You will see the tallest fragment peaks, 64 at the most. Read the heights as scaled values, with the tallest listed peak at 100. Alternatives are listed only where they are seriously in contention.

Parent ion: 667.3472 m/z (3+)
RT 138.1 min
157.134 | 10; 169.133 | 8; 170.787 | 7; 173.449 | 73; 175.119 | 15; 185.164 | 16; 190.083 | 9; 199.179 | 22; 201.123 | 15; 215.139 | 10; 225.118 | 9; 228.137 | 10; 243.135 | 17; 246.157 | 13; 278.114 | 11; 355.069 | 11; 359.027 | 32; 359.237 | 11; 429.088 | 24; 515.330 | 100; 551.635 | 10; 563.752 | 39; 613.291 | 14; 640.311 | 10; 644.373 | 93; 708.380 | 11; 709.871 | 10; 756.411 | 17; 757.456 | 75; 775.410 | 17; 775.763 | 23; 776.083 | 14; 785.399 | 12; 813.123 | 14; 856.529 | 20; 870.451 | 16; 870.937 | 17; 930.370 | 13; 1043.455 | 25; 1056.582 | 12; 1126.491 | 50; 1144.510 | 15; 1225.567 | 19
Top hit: YNWHEAELTVLEGVLAR
Assignment confidence: 99%
Modifications: none
Chemical formula: C91H138N24O27
Theoretical neutral mass: 1999.0163 Da
Precursor mass error: +1.7 ppm
Matched intensity: 57%
Order taken from the database: Y1-N2, W3-E7, G13-V14
Peak labels:
157.134 | 10 (unassigned); 169.133 | 8 (unassigned); 170.787 | 7 (unassigned); 173.449 | 73 (unassigned); 175.119 | 15 (y1); 185.164 | 16 (unassigned); 190.083 | 9 (unassigned); 199.179 | 22 (unassigned); 201.123 | 15 (TV internal); 215.139 | 10 (LT internal); 225.118 | 9 (unassigned); 228.137 | 10 (unassigned); 243.135 | 17 (EL internal); 246.157 | 13 (y2); 278.114 | 11 (b2); 355.069 | 11 (unassigned); 359.027 | 32 (unassigned); 359.237 | 11 (y3); 429.088 | 24 (unassigned); 515.330 | 100 (y5); 551.635 | 10 (unassigned); 563.752 | 39 (b9-H2O++); 613.291 | 14 (b10-H2O++); 640.311 | 10 (unassigned); 644.373 | 93 (y6); 708.380 | 11 (unassigned); 709.871 | 10 (unassigned); 756.411 | 17 (unassigned); 757.456 | 75 (y7); 775.410 | 17 (unassigned); 775.763 | 23 (unassigned); 776.083 | 14 (unassigned); 785.399 | 12 (unassigned); 813.123 | 14 (unassigned); 856.529 | 20 (y8); 870.451 | 16 (unassigned); 870.937 | 17 (unassigned); 930.370 | 13 (b7); 1043.455 | 25 (b8); 1056.582 | 12 (unassigned); 1126.491 | 50 (b9-H2O); 1144.510 | 15 (b9); 1225.567 | 19 (b10-H2O)

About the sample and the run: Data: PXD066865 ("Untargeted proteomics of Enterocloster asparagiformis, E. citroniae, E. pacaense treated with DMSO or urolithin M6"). The sample: material: cell lysate; treatment: vehicle (DMSO); time: 4 h. Enzyme used for proteolysis: trypsin. Instrument used: Orbitrap Fusion.